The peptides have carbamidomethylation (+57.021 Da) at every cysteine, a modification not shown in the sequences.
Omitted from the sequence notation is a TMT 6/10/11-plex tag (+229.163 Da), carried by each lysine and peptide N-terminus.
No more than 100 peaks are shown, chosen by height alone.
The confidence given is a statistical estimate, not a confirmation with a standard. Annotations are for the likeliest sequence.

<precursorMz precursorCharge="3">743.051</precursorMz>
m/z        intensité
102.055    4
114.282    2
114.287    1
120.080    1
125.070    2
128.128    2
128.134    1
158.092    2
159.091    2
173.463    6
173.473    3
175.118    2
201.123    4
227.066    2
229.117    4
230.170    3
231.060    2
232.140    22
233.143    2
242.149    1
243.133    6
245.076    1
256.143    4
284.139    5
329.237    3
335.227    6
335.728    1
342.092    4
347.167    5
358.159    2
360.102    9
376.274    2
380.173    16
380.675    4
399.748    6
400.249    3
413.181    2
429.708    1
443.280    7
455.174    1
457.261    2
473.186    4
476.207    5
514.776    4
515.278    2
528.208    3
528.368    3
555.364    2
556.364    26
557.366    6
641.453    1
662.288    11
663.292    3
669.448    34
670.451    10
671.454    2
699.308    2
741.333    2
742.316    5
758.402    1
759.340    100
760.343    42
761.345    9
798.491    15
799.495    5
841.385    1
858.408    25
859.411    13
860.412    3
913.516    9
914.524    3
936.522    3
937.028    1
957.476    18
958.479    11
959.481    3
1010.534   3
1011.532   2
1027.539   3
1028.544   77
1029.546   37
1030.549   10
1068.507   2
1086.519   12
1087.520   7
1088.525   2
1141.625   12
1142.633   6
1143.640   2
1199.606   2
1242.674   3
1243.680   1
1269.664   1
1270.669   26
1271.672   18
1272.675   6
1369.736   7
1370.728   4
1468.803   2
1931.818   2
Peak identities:
  102.055 imm. E
  128.128 reporter ion
  128.134 reporter ion
  158.092 y1-NH3
  159.091 imm. W
  175.118 y1
  201.123 internal DL-CO
  227.066 internal ED-H2O
  229.117 internal DL
  230.170 tag ion
  231.060 internal DD
  232.140 y2
  233.143 y2 isotope
  243.133 internal LE
  245.076 internal ED
  256.143 internal PW-CO
  284.139 internal PW
  329.237 b1
  342.092 internal EDD-H2O
  347.167 y3
  358.159 internal LED
  360.102 internal EDD
  380.173 y6++
  380.675 y6++ isotope
  413.181 internal PWE
  429.708 y7++
  443.280 b2
  473.186 internal LEDD
  476.207 y4
  528.208 internal PWEN[Deamidated]
  528.368 a3
  556.364 b3
  557.366 b3 isotope
  641.453 a4
  662.288 y5
  663.292 y5 isotope
  669.448 b4
  670.451 b4 isotope
  671.454 b4 2nd isotope
  741.333 y6-H2O
  759.340 y6
  760.343 y6 isotope
  761.345 y6 2nd isotope
  798.491 b5
  799.495 b5 isotope
  841.385 y7-NH3
  858.408 y7
  859.411 y7 isotope
  860.412 y7 2nd isotope
  913.516 b6
  914.524 b6 isotope
  957.476 y8
  958.479 y8 isotope
  959.481 y8 2nd isotope
  1010.534 b7-H2O
  1011.532 b7-H2O isotope
  1028.544 b7
  1029.546 b7 isotope
  1030.549 b7 2nd isotope
  1068.507 y9-H2O
  1086.519 y9
  1087.520 y9 isotope
  1088.525 y9 2nd isotope
  1141.625 b8
  1142.633 b8 isotope
  1143.640 b8 2nd isotope
  1199.606 y10
  1242.674 a9
  1243.680 a9 isotope
  1270.669 b9
  1271.672 b9 isotope
  1272.675 b9 2nd isotope
  1369.736 b10
  1370.728 b10 isotope
  1468.803 b11
Proposed peptide: VNLLEDDLEVVPWEN[Deamidated]GR, very strong, 99%
Modified residues: deamidation on N15; Monoisotopic mass: 2226.1371 Da; Bond coverage: 16 of 16; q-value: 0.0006; Source protein: Alpha-mannosidase (CTHT_0067100, G0SGP6); Position in protein: 1045-1061; Protein's organism: Chaetomium thermophilum; Order taken from the database: none

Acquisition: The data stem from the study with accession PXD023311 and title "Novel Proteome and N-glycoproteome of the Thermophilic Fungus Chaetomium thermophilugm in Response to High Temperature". Taxonomy: Thermochaetoides thermophila. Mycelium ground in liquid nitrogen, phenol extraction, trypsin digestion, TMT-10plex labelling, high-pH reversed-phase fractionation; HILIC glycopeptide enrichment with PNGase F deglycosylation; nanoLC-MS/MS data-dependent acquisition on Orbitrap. The sample: strain: CGMCC 3.17990; material: mycelium; medium: CCM medium; time: 3 days growth; temperature: 30, 50 and 55 °C mixed in one TMT set; fraction: 3. The proteins underwent trypsin digestion. The measurements used Q Exactive Plus as the mass spectrometer and HCD for fragmentation.